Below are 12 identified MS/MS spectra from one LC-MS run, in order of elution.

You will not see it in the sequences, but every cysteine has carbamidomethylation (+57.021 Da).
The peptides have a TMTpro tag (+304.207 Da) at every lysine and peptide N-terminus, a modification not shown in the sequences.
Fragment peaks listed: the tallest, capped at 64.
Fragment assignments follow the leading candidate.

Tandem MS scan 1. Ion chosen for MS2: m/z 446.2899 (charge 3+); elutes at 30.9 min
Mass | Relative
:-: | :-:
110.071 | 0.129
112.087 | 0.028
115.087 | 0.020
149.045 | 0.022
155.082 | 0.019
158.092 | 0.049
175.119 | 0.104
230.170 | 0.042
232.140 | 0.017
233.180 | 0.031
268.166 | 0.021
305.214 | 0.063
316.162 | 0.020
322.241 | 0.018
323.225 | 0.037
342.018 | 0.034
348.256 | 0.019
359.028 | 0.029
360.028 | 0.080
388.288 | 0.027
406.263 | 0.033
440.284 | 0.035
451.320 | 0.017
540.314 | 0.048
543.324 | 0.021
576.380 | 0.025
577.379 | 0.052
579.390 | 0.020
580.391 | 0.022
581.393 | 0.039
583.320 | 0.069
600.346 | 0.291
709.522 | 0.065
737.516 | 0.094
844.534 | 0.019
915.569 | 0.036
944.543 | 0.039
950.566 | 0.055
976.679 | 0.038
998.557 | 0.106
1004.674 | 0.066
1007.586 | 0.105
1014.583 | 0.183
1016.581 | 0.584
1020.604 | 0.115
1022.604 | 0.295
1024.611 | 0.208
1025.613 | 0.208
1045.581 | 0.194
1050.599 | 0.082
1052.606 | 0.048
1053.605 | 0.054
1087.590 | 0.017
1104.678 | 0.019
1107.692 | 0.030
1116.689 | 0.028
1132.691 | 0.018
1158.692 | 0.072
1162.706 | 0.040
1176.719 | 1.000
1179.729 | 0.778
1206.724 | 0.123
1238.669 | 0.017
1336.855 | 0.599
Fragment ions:
175.119	y1
232.140	y2
600.346	y6
737.516	b1
1004.674	b4
158.092	y1-NH3
316.162	y3-NH3
583.320	y6-NH3
709.522	a1
976.679	a4
440.284	p-H2O+++
1336.855	p
112.087	imm. R-NH3
305.214	whole tag
Rank 1: KPGLTGR, 90%
Theoretical neutral mass: 1335.8484 Da | Neutral mass: 1335.848 Da

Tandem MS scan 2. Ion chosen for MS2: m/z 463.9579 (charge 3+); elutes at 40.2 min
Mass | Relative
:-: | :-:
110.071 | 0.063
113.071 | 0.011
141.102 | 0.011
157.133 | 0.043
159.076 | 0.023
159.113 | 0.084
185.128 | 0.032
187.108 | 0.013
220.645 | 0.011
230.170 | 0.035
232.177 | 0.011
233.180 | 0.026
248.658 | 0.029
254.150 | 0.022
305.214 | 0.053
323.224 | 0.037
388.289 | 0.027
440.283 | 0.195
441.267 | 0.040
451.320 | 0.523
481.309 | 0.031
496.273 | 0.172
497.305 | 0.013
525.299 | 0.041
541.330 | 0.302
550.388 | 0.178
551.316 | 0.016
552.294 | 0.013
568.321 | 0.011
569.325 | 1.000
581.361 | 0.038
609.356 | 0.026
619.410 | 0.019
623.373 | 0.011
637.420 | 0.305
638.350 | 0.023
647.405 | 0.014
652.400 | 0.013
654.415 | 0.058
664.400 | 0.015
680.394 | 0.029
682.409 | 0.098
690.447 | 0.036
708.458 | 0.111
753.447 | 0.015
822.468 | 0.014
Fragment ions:
451.320	y1
550.388	y2
637.420	y3
708.458	y4
569.325	b2
682.409	b3
753.447	b4
619.410	y3-H2O
690.447	y4-H2O
551.316	b2-H2O
664.400	b3-H2O
822.468	b5-H2O
541.330	a2
654.415	a3
157.133	int(LA-CO)
159.076	int(AS)
159.113	int(SV-CO)
185.128	int(LA)
187.108	int(SV)
305.214	whole tag
Rank 1: TYLASVK, 99%
Theoretical neutral mass: 1388.8524 Da | From protein: Myc box-dependent-interacting protein 1 (Bin1, O08839) | Neutral mass: 1388.852 Da

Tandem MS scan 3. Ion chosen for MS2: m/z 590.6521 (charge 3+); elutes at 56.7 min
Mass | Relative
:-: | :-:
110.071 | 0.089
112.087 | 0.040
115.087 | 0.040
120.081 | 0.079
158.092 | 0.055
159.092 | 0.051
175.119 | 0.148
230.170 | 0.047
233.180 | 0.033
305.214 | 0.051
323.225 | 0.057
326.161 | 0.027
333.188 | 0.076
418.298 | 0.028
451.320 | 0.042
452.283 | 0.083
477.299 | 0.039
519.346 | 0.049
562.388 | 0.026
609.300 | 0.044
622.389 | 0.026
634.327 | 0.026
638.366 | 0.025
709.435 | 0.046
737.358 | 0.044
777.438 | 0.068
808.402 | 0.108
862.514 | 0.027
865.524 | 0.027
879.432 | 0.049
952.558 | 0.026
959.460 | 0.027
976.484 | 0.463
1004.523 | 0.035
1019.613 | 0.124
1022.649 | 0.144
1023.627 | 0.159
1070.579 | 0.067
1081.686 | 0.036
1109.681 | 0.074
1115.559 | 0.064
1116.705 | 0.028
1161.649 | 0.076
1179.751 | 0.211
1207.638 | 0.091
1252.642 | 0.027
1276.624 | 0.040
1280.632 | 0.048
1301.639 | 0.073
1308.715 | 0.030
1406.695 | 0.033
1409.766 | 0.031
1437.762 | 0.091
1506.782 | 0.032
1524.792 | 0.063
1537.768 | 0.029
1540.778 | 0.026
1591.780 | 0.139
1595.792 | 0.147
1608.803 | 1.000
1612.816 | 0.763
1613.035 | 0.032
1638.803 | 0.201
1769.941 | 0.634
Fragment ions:
175.119	y1
333.188	y3
609.300	y5
737.358	y6
808.402	y7
879.432	y8
976.484	y9
452.283	b1
638.366	b2
1161.649	b7
1308.715	b8
1437.762	b9
1524.792	b10
158.092	y1-NH3
959.460	y9-NH3
1115.559	y10-NH3
1301.639	y11-NH3
777.438	b3-NH3
1506.782	b10-H2O
1409.766	a9
1769.941	p
112.087	imm. R-NH3
120.081	imm. F
159.092	imm. W
305.214	whole tag
Rank 1: FWRPAAQFESAR, 99%
Theoretical neutral mass: 1768.9334 Da | From protein: Calsyntenin-2 (Clstn2, Q8VDA1) | Neutral mass: 1768.934 Da

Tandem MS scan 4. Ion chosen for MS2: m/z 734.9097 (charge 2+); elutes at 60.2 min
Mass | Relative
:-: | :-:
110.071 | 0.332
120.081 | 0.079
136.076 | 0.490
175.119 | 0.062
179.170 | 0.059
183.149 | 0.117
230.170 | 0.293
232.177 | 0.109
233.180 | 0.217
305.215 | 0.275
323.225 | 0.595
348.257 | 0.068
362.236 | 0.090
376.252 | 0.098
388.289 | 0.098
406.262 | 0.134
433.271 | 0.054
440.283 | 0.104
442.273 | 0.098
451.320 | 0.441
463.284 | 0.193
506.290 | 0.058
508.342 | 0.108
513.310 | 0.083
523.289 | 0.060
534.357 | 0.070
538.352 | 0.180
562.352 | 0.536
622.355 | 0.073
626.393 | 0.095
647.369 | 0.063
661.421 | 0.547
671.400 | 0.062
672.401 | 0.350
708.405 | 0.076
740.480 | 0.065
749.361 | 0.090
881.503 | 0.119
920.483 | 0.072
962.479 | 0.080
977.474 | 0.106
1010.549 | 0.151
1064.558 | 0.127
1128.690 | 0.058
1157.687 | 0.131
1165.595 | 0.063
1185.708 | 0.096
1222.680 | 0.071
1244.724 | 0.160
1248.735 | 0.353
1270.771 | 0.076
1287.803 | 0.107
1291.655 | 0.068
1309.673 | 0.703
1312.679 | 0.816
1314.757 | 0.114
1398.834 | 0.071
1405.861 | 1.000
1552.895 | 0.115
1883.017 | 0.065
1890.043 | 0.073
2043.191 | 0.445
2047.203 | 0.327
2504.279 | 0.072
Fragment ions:
451.320	y1
508.342	y2
406.262	b1
120.081	imm. F
305.215	whole tag
Rank 1: TFCTFGK, 85%
Theoretical neutral mass: 1467.8041 Da | From protein: Protocadherin 17 (Predicted) (Pcdh17, A6HU20) | Neutral mass: 1467.805 Da

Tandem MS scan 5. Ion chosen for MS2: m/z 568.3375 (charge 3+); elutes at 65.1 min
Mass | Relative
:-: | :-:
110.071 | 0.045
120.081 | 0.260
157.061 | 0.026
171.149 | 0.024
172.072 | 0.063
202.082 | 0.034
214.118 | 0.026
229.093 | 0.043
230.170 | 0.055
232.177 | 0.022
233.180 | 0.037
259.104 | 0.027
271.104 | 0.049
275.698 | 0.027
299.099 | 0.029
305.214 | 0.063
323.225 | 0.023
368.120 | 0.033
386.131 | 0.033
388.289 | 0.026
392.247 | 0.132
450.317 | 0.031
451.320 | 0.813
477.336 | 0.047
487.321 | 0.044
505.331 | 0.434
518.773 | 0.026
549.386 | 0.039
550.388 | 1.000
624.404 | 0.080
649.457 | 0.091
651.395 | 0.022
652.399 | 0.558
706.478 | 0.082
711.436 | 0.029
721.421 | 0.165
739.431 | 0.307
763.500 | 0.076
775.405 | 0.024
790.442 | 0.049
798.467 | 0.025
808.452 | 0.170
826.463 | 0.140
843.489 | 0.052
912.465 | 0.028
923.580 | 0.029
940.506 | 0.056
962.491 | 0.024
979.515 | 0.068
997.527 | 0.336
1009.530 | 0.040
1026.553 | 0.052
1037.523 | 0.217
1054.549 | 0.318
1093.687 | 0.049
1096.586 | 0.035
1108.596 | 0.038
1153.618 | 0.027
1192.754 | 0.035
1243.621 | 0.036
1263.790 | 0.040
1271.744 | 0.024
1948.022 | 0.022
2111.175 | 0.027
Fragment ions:
451.320	y1
550.388	y2
275.698	y2++
649.457	y3
706.478	y4
763.500	y5
392.247	b1
505.331	b2
652.399	b3
739.431	b4
826.463	b5
940.506	b6
997.527	b7
1054.549	b8
1153.618	b9
487.321	b2-H2O
721.421	b4-H2O
808.452	b5-H2O
979.515	b7-H2O
1037.523	b8-NH3
477.336	a2
624.404	a3
711.436	a4
798.467	a5
1026.553	a8
172.072	int(NG)
202.082	int(SN)
214.118	int(GGV)
229.093	int(NGG)
259.104	int(SNG)
120.081	imm. F
305.214	whole tag
Rank 1: SLFSSNGGVVK, 99%
Theoretical neutral mass: 1701.9911 Da | From protein: Polypyrimidine tract-binding protein 1 (Ptbp1, Q00438) | Neutral mass: 1701.991 Da

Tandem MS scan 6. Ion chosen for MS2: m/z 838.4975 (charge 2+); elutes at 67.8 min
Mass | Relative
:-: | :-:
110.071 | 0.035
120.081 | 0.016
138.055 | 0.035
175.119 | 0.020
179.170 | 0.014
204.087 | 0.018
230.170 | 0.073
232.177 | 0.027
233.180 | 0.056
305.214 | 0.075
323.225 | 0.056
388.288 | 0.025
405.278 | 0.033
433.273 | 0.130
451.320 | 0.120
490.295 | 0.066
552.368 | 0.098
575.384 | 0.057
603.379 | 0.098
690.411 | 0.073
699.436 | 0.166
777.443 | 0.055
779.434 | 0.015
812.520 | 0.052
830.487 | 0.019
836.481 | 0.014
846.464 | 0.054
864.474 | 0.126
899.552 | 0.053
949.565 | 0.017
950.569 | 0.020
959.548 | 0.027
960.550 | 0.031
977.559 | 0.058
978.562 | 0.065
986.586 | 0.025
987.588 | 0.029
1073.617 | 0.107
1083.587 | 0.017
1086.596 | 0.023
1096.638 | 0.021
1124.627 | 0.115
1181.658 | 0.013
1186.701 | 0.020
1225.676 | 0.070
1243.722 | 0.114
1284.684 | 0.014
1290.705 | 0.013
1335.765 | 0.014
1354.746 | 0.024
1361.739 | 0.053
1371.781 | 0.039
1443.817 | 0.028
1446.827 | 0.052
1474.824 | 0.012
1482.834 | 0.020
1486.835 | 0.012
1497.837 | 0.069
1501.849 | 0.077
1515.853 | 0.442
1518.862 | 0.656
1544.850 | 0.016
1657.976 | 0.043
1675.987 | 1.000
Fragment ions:
451.320	y1
552.368	y2
699.436	y3
812.520	y4
899.552	y5
986.586	y6
1073.617	y7
1186.701	y8
1243.722	y9
433.273	b1
490.295	b2
603.379	b3
690.411	b4
777.443	b5
864.474	b6
977.559	b7
1124.627	b8
1225.676	b9
846.464	b6-H2O
959.548	b7-H2O
405.278	a1
575.384	a3
836.481	a6
949.565	a7
1096.638	a8
1675.987	p
120.081	imm. F
305.214	whole tag
950.569	a7 13C
960.550	b7-H2O 13C
978.562	b7 13C
987.588	y6 13C
Rank 1: QGLSSSIFTK, 99%
Theoretical neutral mass: 1674.9802 Da | From protein: Alpha-aminoadipic semialdehyde dehydrogenase (Aldh7a1, Q64057) | Neutral mass: 1674.980 Da

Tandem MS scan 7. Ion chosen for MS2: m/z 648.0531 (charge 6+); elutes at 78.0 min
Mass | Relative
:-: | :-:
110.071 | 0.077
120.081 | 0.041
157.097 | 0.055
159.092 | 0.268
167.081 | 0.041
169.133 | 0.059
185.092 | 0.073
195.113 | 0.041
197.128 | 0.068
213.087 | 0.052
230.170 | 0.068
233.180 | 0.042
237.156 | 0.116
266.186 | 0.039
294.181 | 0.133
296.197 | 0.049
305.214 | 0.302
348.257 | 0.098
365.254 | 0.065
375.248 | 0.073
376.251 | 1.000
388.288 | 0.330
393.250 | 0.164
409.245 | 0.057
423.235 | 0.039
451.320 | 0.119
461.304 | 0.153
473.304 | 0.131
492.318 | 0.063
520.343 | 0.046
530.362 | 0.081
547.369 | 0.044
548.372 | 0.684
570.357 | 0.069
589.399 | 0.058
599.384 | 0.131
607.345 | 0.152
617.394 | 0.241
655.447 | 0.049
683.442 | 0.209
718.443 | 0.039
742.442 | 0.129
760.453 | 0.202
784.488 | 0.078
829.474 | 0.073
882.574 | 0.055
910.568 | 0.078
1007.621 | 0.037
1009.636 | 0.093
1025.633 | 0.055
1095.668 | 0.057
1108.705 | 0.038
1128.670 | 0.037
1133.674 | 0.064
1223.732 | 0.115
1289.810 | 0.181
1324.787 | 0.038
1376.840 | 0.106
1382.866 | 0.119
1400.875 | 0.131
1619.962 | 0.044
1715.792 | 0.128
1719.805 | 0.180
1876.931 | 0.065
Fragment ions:
451.320	y1
548.372	y2
760.453	y4
1289.810	y6
1376.840	y7
1619.962	y10
376.251	b1
473.304	b2
570.357	b3
683.442	b4
784.488	b5
1400.875	b8
530.362	y2-H2O
742.442	y4-H2O
1382.866	b8-H2O
348.257	a1
655.447	a4
157.097	int(GV)
167.081	int(PS-H2O)
169.133	int(PV-CO)
185.092	int(PS)
195.113	int(PP)
197.128	int(PV)
213.087	int(PD)
294.181	int(PPV)
296.197	int(PVV)
393.250	int(PPVV)
409.245	int(PPLT)
492.318	int(PPVVV)
520.343	int(SK)
599.384	int(PSK-H2O)
607.345	int(PPVVVD)
617.394	int(PSK)
718.443	int(TPSK)
910.568	int(PSKPPV)
159.092	imm. W
305.214	whole tag
Rank 1: APPLTPSKPPVVVDWASGVSPKPDPK, 90%
Theoretical neutral mass: 3882.2765 Da | From protein: RAS guanyl-releasing protein 1 (Rasgrp1, Q9R1K8) | Neutral mass: 3882.275 Da

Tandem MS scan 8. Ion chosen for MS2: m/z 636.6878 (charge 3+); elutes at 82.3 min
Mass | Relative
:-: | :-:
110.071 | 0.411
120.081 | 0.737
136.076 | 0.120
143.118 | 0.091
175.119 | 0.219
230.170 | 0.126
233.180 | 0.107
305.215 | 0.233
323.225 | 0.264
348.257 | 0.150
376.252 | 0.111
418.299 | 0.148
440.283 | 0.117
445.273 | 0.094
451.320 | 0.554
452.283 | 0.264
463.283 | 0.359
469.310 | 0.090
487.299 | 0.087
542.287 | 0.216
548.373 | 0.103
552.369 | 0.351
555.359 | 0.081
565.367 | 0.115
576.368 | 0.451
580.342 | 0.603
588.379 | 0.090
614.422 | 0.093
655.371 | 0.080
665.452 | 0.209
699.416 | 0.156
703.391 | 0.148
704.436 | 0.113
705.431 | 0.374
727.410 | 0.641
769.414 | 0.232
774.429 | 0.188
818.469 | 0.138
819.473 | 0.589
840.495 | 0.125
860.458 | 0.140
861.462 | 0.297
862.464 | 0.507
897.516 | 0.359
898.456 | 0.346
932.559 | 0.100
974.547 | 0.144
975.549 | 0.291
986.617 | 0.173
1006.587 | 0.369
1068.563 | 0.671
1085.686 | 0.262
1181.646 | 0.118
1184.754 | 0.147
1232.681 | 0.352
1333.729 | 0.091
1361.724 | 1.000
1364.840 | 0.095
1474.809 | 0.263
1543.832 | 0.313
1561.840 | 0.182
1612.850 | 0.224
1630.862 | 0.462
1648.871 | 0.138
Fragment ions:
175.119	y1
542.287	y4
655.371	y5
769.414	y6
898.456	y7
1068.563	y9
1181.646	y10
452.283	b1
580.342	b2
727.410	b3
840.495	b4
897.516	b5
699.416	a3
110.071	imm. H
120.081	imm. F
305.215	whole tag
Rank 1: FQFIGIENIHVMR, 99%
Theoretical neutral mass: 1907.0412 Da | From protein: Myotubularin related protein 7 (Mtmr7, A0A8I6GGY0) | Neutral mass: 1907.042 Da
Apparently also in the isolation window: ASLQNLLSASQAQLR, charge 3, m/z 635.37; its peaks: b2 463.283, y4 487.299, b3 576.368, b5 818.469, y8 860.458

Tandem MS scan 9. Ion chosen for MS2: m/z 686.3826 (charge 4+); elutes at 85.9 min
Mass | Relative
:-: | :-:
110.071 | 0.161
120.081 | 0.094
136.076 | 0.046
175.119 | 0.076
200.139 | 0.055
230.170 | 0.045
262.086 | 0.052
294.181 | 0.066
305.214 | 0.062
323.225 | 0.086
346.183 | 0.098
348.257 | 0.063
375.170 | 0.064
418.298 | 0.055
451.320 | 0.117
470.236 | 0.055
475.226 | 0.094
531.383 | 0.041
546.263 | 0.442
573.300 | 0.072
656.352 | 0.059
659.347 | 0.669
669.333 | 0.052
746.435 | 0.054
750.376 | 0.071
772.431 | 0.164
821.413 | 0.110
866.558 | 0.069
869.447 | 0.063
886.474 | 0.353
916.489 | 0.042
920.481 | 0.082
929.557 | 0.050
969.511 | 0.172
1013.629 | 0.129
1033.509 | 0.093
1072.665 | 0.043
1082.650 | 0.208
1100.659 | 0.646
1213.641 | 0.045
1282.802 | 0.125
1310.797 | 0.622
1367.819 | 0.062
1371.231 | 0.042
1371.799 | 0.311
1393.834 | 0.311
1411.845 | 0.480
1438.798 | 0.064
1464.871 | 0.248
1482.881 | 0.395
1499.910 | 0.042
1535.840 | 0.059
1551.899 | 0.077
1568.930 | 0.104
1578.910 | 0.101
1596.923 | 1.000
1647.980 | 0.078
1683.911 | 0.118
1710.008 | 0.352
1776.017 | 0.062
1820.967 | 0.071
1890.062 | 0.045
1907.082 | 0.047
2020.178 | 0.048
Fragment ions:
175.119	y1
346.183	y3
475.226	y4
546.263	y5
659.347	y6
772.431	y7
886.474	y8
1033.509	y9
866.558	b2
1013.629	b3
1100.659	b4
1310.797	b6
1411.845	b7
1482.881	b8
1596.923	b9
1710.008	b10
869.447	y8-NH3
969.511	y9-CH4SO
1082.650	b4-H2O
1393.834	b7-H2O
1464.871	b8-H2O
1578.910	b9-H2O
1907.082	b12-CH4SO
2020.178	b13-CH4SO
1072.665	a4
1282.802	a6
1568.930	a9
262.086	int(M[+15.9949]N)
375.170	int(NLM[+15.9949])
120.081	imm. F
305.214	whole tag
Rank 1: EKFSPLTANLM[+15.9949]NLLAENGR, 99%
Theoretical neutral mass: 2741.5031 Da | Neutral mass: 2741.501 Da

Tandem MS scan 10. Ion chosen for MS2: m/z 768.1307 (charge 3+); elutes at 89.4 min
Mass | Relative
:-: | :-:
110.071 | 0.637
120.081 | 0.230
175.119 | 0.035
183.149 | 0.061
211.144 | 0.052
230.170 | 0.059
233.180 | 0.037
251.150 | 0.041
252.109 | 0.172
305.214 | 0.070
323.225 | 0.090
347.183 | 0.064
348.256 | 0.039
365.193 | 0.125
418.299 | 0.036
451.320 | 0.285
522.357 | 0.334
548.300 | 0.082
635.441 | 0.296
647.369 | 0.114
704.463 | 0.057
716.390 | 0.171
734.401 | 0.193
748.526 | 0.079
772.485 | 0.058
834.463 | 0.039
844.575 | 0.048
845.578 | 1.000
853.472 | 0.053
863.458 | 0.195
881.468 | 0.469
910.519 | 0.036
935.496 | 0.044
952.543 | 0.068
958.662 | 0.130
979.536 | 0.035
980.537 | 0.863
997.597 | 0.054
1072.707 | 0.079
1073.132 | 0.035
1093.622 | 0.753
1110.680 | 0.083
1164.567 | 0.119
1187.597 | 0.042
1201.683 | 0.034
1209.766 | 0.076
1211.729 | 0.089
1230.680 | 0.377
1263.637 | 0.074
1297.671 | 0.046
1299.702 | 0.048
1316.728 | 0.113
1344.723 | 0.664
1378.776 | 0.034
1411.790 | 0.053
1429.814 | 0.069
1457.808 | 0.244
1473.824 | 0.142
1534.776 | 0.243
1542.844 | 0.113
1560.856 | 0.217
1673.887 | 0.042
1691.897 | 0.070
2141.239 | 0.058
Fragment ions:
451.320	y1
522.357	y2
635.441	y3
748.526	y4
845.578	y5
958.662	y6
1072.707	y7
1209.766	y8
548.300	b2
647.369	b3
734.401	b4
881.468	b5
980.537	b6
1093.622	b7
1230.680	b8
1344.723	b9
1457.808	b10
716.390	b4-H2O
863.458	b5-H2O
853.472	a5
952.543	a6
1316.728	a9
1429.814	a10
183.149	int(LP-CO)
211.144	int(LP)
251.150	int(IH)
252.109	int(HN)
365.193	int(IHN)
110.071	imm. H
120.081	imm. F
305.214	whole tag
Rank 1: NEVSFVIHNLPIIAK, 99%
Theoretical neutral mass: 2301.3706 Da | From protein: Selenide, water dikinase 2 (rCG_40148, A0A8I6AUE8) | Neutral mass: 2301.370 Da

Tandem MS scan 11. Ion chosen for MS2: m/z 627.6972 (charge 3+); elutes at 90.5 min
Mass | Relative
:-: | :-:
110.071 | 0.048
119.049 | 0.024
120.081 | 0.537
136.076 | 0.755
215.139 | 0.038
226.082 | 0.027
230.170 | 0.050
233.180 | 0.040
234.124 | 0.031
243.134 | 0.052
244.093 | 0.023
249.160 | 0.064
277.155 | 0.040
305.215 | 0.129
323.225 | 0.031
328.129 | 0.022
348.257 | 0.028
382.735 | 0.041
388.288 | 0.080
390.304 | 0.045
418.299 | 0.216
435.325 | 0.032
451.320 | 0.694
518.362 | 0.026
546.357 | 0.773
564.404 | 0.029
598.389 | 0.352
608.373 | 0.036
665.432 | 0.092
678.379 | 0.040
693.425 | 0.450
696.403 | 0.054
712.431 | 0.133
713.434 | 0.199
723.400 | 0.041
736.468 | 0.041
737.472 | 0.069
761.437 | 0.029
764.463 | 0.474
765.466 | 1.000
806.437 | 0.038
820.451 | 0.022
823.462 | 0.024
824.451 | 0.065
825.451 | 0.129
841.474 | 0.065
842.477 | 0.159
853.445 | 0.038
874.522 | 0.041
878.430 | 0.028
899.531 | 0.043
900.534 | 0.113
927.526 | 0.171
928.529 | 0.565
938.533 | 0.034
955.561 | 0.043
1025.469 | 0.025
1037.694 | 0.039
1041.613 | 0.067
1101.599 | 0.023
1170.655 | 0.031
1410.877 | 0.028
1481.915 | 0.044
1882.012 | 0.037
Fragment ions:
451.320	y1
598.389	y2
712.431	y3
841.474	y4
418.299	b1
546.357	b2
693.425	b3
764.463	b4
927.526	b5
823.462	y4-H2O
824.451	y4-NH3
1170.655	y7-H2O
390.304	a1
518.362	a2
665.432	a3
736.468	a4
899.531	a5
215.139	int(LE-CO)
226.082	int(EN-H2O)
243.134	int(LE)
244.093	int(EN)
249.160	int(YL-CO)
277.155	int(YL)
120.081	imm. F
136.076	imm. Y
305.215	whole tag
Rank 1: LQFAYLENFK, 99%
Theoretical neutral mass: 1880.0693 Da | Neutral mass: 1880.070 Da

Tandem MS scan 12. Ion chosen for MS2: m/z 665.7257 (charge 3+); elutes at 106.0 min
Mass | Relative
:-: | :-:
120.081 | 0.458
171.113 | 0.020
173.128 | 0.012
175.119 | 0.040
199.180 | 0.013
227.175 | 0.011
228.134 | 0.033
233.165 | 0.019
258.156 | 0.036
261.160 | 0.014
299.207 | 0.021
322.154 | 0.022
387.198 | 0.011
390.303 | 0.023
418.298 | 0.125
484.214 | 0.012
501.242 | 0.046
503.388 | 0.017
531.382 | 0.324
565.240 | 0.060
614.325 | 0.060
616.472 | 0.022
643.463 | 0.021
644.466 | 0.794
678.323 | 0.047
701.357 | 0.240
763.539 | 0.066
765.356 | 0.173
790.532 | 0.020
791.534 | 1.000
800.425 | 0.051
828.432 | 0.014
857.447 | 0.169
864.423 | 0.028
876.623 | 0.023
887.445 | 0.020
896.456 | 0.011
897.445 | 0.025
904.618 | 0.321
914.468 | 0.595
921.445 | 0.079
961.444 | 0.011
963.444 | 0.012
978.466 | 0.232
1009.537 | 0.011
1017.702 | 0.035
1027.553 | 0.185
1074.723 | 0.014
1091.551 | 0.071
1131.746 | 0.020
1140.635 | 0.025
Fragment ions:
175.119	y1
322.154	y2
565.240	y4
678.323	y5
765.356	y6
864.423	y7
921.445	y8
978.466	y9
1091.551	y10
418.298	b1
531.382	b2
644.466	b3
791.534	b4
904.618	b5
1017.702	b6
1074.723	b7
1131.746	b8
258.156	y2-CH4SO
387.198	y3-CH4SO
501.242	y4-CH4SO
614.325	y5-CH4SO
701.357	y6-CH4SO
800.425	y7-CH4SO
857.447	y8-CH4SO
914.468	y9-CH4SO
961.444	y9-NH3
1027.553	y10-CH4SO
1140.635	y11-CH4SO
390.303	a1
503.388	a2
616.472	a3
763.539	a4
876.623	a5
171.113	int(LG)
199.180	int(II-CO)
227.175	int(II)
228.134	int(LN)
233.165	int(IF-CO)
261.160	int(IF)
120.081	imm. F
Rank 1: LIIFILGGVSLNEM[+15.9949]R, 99%
Theoretical neutral mass: 1994.1559 Da | From protein: Syntaxin-binding protein 1 (Stxbp1, P61765) | Neutral mass: 1994.155 Da

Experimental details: Sample: Rattus norvegicus. Cleavage enzyme: trypsin. Measured on Q Exactive HF.